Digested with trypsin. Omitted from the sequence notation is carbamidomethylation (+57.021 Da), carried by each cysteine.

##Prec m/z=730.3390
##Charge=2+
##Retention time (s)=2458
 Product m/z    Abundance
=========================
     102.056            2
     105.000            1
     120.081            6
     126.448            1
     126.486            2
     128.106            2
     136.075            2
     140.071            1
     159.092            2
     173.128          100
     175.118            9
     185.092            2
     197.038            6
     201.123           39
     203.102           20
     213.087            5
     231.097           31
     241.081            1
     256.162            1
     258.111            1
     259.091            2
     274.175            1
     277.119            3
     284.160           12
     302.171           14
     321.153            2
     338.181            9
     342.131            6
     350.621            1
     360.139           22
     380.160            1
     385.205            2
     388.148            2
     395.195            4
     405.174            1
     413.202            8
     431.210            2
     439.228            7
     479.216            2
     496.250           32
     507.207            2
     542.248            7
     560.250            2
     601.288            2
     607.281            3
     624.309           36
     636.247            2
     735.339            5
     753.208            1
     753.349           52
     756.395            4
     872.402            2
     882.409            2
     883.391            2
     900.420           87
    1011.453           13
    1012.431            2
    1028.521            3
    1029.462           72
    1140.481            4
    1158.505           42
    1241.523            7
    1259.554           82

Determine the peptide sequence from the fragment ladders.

The precursor at m/z 730.3390 with charge 2+ has a neutral mass of 1458.663 Da.

We read the y series from the C-terminus, starting from water plus a proton (19.018):
y1 175.118: +156.100 = R
y2 338.181: +163.063 = Y
y3 439.228: +101.047 = T
y4 496.250: +57.022 = G
y5 624.309: +128.059 = Q
y6 753.349: +129.040 = E
y7 900.420: +147.071 = F
y8 1029.462: +129.042 = E
y9 1158.505: +129.043 = E
y10 1259.554: +101.049 = T
From the end of the y ladder to the whole peptide (MH+): 200.12 = possibly L/I + S, or T + V

b ions in order from the N-terminus, measured from a proton (1.007):
b2 201.123: +200.116 = possibly L/I + S, or T + V
b3 302.171: +101.048 = T
b4 431.210: +129.039 = E
b5 560.250: +129.040 = E

Reading, N- to C-terminus: [gap 200.116]TEEFEQGTYR (unresolved stretches are given as masses).

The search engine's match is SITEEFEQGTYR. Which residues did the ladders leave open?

SI weighs 200.116, for the gap of 200.116.
Total: 1458.663 Da calculated, 1458.663 Da from the precursor.

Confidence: confident, 99%
Peak assignments: 175.118 = y1, 338.181 = y2, 439.228 = y3, 496.250 = y4, 624.309 = y5, 753.349 = y6, 900.420 = y7, 1029.462 = y8, 1158.505 = y9, 1259.554 = y10, 201.123 = b2, 302.171 = b3, 431.210 = b4, 560.250 = b5, 321.153 = y2-NH3, 607.281 = y5-NH3, 735.339 = y6-H2O, 882.409 = y7-H2O, 883.391 = y7-NH3, 1011.453 = y8-H2O, 1012.431 = y8-NH3, 284.160 = b3-H2O, 413.202 = b4-H2O, 542.248 = b5-H2O, 173.128 = a2, 274.175 = a3, 203.102 = int(TE-CO), 213.087 = int(TE-H2O), 231.097 = int(TE), 241.081 = int(EE-H2O), 259.091 = int(EE), 277.119 = int(EF), 342.131 = int(TEE-H2O), 360.139 = int(TEE), 405.174 = int(FEQ), 507.207 = int(TEEF), 102.056 = Imm-E, 120.081 = Imm-F, 136.075 = Imm-Y